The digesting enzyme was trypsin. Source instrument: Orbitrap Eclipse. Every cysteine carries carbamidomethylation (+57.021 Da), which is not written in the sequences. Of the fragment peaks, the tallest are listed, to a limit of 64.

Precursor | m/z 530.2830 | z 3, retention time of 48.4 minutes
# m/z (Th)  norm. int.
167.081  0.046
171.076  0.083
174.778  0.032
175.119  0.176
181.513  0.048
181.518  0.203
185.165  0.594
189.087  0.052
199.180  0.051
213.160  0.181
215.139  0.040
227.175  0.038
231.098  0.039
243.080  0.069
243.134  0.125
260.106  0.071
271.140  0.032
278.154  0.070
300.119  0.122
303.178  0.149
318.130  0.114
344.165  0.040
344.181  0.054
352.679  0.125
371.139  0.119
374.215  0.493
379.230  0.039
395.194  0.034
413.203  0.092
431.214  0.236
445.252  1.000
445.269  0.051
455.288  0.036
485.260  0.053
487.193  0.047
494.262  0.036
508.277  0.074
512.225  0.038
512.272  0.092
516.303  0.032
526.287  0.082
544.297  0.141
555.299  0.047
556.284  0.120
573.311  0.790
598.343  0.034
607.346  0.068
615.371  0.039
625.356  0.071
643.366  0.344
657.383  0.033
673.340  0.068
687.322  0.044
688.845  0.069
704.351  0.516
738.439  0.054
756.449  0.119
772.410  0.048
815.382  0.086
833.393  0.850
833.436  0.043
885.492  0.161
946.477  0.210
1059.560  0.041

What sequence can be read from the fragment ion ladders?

At charge 3+, a precursor m/z of 530.2830 gives a neutral mass of 1587.827 Da.

Reading from the C-terminal end, the y series starts at water plus a proton (19.018):
y1 175.119: +156.101 = R
y2 303.178: +128.059 = Q
y3 374.215: +71.037 = A
y4 445.252: +71.037 = A
y5 573.311: +128.059 = Q
y6 704.351: +131.040 = M
y7 833.393: +129.042 = E
y8 946.477: +113.084 = L/I
y9 1059.560: +113.083 = L/I
MH+ minus the last y ion: 529.27 = a stretch that the mass alone does not identify

b series (read from the N-terminus; start 1.007, a proton):
b2 213.160: +212.153 = a gap that could be L/I + V
b ion 643.366: +430.206 = a stretch that the mass alone does not identify
b ion 756.449: +113.083 = L/I
b ion 885.492: +129.043 = E

Between the cleavages of b 213.160 and y 1059.560, by the precursor mass: 317.12 = a gap that could be M + W

These singly charged ions give only part of the sequence: <gap 212.153><gap 317.12>LLEMQAAQR. L is written for L/I.

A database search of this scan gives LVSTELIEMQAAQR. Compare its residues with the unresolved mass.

Gap 212.153 -> LV (212.152)
Gap 317.12 -> STE (317.122)
Peptide mass: 1587.829 Da (calculated).

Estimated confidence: 99%
Ions assigned: 175.12: y1, 303.18: y2, 374.22: y3, 445.25: y4, 573.31: y5, 704.35: y6, 352.68: y6^2+, 833.39: y7, 946.48: y8, 1059.56: y9, 688.85: y12^2+, 213.16: b2, 643.37: b6, 756.45: b7, 885.49: b8, 556.28: y5-NH3, 687.32: y6-NH3, 344.17: y6-NH3^2+, 815.38: y7-H2O, 512.27: b5-H2O, 625.36: b6-H2O, 738.44: b7-H2O, 185.17: a2, 615.37: a6, 171.08: int. ST-H2O, 189.09: int. ST, 199.18: int. LI-CO, 215.14: int. EL-CO, 227.18: int. LI, 231.10: int. TE, 243.13: int. EL, 260.11: int. MQ, 271.14: int. QAA, 300.12: int. STE-H2O, 318.13: int. STE, 344.18: int. TEL, 431.21: int. STEL, 485.26: int. ELIE